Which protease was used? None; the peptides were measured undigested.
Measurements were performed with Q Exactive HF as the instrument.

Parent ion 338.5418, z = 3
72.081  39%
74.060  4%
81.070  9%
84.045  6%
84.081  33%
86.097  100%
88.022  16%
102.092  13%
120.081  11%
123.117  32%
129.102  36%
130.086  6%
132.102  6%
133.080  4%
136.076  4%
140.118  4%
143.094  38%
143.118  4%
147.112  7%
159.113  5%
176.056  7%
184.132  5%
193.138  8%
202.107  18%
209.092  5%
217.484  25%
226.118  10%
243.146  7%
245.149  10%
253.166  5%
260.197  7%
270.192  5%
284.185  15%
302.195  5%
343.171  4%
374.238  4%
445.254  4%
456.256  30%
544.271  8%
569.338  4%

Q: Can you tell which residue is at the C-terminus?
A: Leucine or isoleucine (L/I)

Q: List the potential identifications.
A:
  IRADLANKL (prob. 0.99)

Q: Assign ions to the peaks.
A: immonium K-17 = 84.08, immonium L/I = 86.10, y1 = 132.10, b2-17 = 253.17, y2 = 260.20, b2 = 270.19, internal RAD = 343.17, y3 = 374.24, b4 = 456.26, b5 = 569.34

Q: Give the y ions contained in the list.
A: y1, y2 and y3.

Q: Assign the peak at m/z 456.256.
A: The ion b4 accounts for m/z 456.256: the first 4 residues (IRAD), charge 1+.

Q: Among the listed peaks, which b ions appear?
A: b2, b4 and b5.